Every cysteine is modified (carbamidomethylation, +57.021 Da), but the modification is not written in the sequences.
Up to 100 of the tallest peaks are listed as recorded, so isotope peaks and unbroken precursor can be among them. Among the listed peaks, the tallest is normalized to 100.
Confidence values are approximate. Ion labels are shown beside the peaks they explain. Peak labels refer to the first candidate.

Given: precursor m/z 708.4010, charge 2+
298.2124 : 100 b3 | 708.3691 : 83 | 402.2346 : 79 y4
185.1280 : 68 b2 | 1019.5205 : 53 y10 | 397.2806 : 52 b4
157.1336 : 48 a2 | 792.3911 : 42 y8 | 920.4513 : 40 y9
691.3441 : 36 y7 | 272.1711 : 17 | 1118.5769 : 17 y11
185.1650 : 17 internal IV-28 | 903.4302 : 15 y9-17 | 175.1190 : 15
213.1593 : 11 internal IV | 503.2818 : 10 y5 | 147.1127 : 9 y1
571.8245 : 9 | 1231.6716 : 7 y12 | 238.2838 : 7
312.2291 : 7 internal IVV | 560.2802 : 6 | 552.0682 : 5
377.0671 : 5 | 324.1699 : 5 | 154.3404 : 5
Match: AIIVVQTGMTPSAK [firm]
Formula: C62H110N16O19S
Calculated mass: 1414.7854 Da
Precursor error: +1.5 ppm
Share of listed intensity explained: 80%
Bonds covered: 9 of 13
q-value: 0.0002
Taxon: Caenorhabditis elegans

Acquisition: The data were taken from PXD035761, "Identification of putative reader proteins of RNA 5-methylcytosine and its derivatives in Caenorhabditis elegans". The material is from Caenorhabditis elegans. Recorded for this sample: material: whole worm lysate, RNA bait pulldown; time: gravid adult; medium: NGM plates with E. coli HB101. Peptides were generated by digestion with trypsin. Mass spectrometer: Q Exactive. The software merged each recognised isotope cluster into one peak at charge 1.